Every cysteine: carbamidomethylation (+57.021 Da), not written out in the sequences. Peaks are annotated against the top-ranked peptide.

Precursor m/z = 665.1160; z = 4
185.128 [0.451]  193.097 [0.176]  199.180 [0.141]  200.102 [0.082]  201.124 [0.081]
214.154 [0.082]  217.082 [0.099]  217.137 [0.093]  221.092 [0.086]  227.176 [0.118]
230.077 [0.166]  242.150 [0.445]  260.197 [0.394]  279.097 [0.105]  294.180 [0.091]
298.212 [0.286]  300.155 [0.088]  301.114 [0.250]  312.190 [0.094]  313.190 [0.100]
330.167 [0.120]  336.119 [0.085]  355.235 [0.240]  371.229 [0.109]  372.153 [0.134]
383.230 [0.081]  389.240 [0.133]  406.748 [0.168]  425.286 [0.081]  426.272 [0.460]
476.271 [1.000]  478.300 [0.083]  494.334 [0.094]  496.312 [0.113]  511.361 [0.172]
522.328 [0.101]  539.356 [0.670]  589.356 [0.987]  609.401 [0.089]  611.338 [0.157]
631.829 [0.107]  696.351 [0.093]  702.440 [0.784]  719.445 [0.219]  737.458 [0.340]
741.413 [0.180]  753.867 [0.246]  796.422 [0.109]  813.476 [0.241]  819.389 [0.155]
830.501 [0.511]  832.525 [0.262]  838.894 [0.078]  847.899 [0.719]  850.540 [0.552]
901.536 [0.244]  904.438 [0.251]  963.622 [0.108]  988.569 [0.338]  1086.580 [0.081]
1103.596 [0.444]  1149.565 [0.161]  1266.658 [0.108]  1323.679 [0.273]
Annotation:
185.128  b2
193.097  internal-GY-CO
199.180  internal-LL-CO
200.102  internal-AQ
201.124  internal-IS
214.154  internal-LQ-CO
217.082  internal-SE
221.092  internal-GY
227.176  internal-LL
230.077  internal-DN
242.150  internal-LQ
260.197  y2
279.097  internal-YD
294.180  internal-LPT-H2O
298.212  b3
300.155  internal-IAD
301.114  internal-ADN
312.190  internal-LPT
313.190  internal-AQL
330.167  internal-ISE
336.119  internal-GYD
355.235  internal-LLQ
371.229  y3-H2O
372.153  internal-ADNA
389.240  y3
406.748  y7-H2O++
426.272  b4
476.271  y4
496.312  internal-PTIIA
511.361  a5
522.328  b5-NH3
539.356  b5
589.356  y5
611.338  internal-PTIIAD
702.440  y6
719.445  b7-H2O
737.458  b7
813.476  y7-NH3
830.501  y7
832.525  b8-H2O
850.540  b8
901.536  y8
963.622  b9
988.569  y9
1103.596  y10
1266.658  y11
1323.679  y12
Proposed sequence: ALLQLPTIIADNAGYDSAQLISELK
Probability: 99%
Other contenders: none
Modified residues: none | Chemical formula: C119H197N29O39 | Monoisotopic mass: 2656.4323 Da | Cleavages seen: 18 of 24 | Source protein: T-complex protein 1 subunit beta (PSYICH_LOCUS1455, A0A9P0G3Q7) | Location: 441-465 | Protein's organism: Psylliodes chrysocephalus | Observed mass: 2656.435 Da

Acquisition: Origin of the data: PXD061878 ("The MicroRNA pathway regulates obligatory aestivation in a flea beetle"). The material is from Psylliodes chrysocephalus. Sample details: material: whole body, adult females (pool of 4). Enzyme: trypsin. Instrument = Q Exactive; fragmentation = HCD.